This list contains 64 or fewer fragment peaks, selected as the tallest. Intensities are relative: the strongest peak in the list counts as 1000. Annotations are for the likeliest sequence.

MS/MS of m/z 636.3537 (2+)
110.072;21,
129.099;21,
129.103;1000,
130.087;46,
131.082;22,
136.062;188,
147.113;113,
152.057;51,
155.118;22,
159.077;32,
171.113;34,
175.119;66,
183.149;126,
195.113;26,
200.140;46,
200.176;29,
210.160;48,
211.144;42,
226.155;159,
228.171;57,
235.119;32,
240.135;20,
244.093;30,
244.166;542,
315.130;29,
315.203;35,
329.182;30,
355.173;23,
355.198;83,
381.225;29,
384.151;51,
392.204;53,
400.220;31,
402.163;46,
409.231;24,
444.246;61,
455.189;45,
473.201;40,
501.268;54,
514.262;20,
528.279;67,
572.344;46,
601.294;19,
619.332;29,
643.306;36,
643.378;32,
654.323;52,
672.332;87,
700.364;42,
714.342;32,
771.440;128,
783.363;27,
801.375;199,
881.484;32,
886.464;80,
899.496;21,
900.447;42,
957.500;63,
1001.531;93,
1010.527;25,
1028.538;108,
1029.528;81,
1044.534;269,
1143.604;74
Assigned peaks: y1-H2O+ = 129.103; y2+ = 244.166; y11+ = 1044.534; y2-H2O+ = 226.155; y8+ = 771.440; y1+ = 147.113; b11+ = 1028.538; y3-H2O+ = 355.198; y9+ = 886.464; y12+ = 1143.604; y10+ = 957.500; y4+ = 444.246; b2+ = 228.171; b5+ = 501.268; b2-H2O+ = 210.160; internal AK = 200.140; y5+ = 572.344; y1-NH3+ = 130.087; b8+ = 700.364; b2-NH3+ = 211.144; b3+ = 315.203; internal SA = 159.077; b10-H2O+ = 881.484; y6+ = 643.378; internal AKAE = 400.220; internal KAE = 329.182; internal ADG = 244.093; a2+ = 200.176; internal ADGA = 315.130; b11-H2O+ = 1010.527; internal SA-CO = 131.082; b10+ = 899.496; y11-NH3++ = 514.262
First choice: KVSADGAAKAEPK 0.99
Mods: none; Chemical formula: C54H94N16O19; Precursor error: +3.7 ppm; Intensity explained: 67%; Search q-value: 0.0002; Observed mass: 1270.693 Da; Stretches of unproven order: G6-A7

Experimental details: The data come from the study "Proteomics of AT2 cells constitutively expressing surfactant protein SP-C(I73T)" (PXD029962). The sample material stems from Mus musculus. The peptides result from digestion with trypsin. Instrument: Q Exactive HF, HCD.